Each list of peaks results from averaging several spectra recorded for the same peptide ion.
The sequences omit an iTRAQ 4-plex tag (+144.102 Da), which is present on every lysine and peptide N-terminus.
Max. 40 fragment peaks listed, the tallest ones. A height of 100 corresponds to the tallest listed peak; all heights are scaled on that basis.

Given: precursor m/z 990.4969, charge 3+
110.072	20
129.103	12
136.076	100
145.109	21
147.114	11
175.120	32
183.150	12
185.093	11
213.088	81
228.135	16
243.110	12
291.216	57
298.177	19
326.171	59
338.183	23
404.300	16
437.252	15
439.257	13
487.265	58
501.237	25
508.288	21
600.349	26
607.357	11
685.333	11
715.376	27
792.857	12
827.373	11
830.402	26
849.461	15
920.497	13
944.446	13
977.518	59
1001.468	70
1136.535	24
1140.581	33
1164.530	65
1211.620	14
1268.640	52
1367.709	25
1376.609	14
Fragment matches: 175.120 = y1 +R, 338.183 = y2 +Y, 437.252 = y3 +V, 508.288 = y4 +A, 607.357 = y5 +V, 849.461 = y7 +NQ, 920.497 = y8 +A, 977.518 = y9 +G, 1140.581 = y10 +Y, 1211.620 = y11 +A, 1268.640 = y12 +G, 1367.709 = y13 +V, 487.265 = b4, 600.349 = b5 +I, 715.376 = b6 +D, 830.402 = b7 +D, 944.446 = b8 +N, 1001.468 = b9 +G, 1164.530 = b10 +Y, 1376.609 = b12 +PD, 1136.535 = a10, 185.093 = int PD-CO, 213.088 = int PD, 228.135 = int QV, 243.110 = int NQ, 326.171 = int PDL, 439.257 = int PDLI, 136.076 = imm Y, 145.109 = cleaved tag
Peptide: GAVDIDDNGYPDLIVGAYGANQVAVYR, 0.99
Modifications: only the fixed ones
Formula: C129[13C]3H201N34[15N]O43
Explained intensity: 82%

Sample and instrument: The sample material stems from Plasmodium falciparum. MS/MS fragmentation: HCD.